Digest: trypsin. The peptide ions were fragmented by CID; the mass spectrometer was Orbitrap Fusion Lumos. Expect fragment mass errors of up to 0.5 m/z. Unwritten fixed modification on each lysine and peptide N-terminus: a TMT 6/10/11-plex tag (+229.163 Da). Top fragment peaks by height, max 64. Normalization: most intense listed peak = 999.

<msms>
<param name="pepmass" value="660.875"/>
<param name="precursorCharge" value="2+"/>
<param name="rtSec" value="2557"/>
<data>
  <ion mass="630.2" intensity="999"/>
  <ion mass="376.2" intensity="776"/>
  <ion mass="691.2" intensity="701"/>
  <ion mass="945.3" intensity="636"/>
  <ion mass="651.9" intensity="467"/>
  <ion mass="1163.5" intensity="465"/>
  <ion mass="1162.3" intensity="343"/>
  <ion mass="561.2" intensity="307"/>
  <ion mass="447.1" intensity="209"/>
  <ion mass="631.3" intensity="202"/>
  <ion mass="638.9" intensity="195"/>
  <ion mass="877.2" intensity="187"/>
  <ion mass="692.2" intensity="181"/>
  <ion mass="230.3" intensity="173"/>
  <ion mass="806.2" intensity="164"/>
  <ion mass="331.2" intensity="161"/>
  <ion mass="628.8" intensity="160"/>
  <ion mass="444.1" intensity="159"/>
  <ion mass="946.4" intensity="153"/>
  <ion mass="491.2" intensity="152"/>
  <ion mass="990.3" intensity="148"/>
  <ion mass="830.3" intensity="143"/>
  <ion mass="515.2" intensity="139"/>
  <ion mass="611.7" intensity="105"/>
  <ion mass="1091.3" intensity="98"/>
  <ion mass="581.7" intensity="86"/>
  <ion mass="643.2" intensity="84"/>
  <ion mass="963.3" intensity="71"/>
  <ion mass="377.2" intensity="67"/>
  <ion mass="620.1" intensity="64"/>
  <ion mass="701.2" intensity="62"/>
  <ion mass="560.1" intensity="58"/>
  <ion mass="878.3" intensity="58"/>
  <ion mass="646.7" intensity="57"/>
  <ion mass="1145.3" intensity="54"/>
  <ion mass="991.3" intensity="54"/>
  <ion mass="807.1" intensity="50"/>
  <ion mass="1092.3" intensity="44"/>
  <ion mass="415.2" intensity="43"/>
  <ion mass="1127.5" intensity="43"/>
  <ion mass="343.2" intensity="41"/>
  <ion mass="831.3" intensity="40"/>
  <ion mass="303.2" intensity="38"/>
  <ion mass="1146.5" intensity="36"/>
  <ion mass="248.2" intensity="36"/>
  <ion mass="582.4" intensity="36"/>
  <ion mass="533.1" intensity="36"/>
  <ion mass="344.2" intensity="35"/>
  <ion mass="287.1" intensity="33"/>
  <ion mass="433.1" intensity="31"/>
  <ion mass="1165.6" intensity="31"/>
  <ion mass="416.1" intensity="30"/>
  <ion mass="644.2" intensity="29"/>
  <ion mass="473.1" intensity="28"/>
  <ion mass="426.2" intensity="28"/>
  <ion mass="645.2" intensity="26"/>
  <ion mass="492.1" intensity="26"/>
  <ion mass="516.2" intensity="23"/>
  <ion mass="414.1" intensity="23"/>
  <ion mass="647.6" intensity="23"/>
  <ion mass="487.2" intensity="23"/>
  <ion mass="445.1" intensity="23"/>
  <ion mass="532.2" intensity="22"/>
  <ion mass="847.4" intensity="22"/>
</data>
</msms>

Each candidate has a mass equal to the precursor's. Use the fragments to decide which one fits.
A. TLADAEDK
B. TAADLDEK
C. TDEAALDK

A, sequence TLADAEDK.

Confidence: secure
Assignments: 376.2 y1, 491.2 y2, 620.1 y3, 691.2 y4, 806.2 y5, 877.2 y6, 990.3 y7, 331.2 b1, 444.1 b2, 515.2 b3, 630.2 b4, 701.2 b5, 830.3 b6, 945.3 b7, 473.1 y2-H2O, 426.2 b2-H2O, 303.2 a1, 487.2 a3, 651.9 parent-H2O²⁺, 377.2 y1 13C, 445.1 b2 13C, 492.1 y2 13C, 516.2 b3 13C, 631.3 b4 13C, 692.2 y4 13C, 807.1 y5 13C, 831.3 b6 13C, 878.3 y6 13C, 946.4 b7 13C, 991.3 y7 13C